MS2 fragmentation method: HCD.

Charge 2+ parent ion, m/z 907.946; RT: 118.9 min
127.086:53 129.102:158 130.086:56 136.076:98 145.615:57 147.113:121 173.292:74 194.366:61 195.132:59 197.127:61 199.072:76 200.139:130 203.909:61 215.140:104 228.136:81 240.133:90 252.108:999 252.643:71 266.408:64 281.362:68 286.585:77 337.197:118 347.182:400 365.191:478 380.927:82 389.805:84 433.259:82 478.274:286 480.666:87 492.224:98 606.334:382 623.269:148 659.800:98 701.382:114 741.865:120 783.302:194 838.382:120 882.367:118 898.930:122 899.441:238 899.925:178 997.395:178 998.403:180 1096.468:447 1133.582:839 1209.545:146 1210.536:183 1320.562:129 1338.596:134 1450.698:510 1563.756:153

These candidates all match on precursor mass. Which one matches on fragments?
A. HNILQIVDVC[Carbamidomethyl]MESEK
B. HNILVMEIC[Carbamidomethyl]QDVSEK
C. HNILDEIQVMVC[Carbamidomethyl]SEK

Pick A, HNILQIVDVC[Carbamidomethyl]MESEK. Match counts for b and y ions: 14 for A, 6 for B and 6 for C.

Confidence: almost certain, 99%
Fragment assignments: 147.113 [y1] | 492.224 [y4] | 623.269 [y5] | 783.302 [y6] | 882.367 [y7] | 997.395 [y8] | 1096.468 [y9] | 1209.545 [y10] | 1450.698 [y12] | 1563.756 [y13] | 252.108 [b2] | 365.191 [b3] | 478.274 [b4] | 606.334 [b5] | 129.102 [y1-H2O] | 130.086 [y1-NH3] | 1320.562 [y11-NH3] | 347.182 [b3-H2O] | 337.197 [a3] | 898.930 [precursor-H2O 2+] | 899.441 [precursor-NH3 2+] | 200.139 [int. NI-CO] | 228.136 [int. NI] | 998.403 [y8 isotope]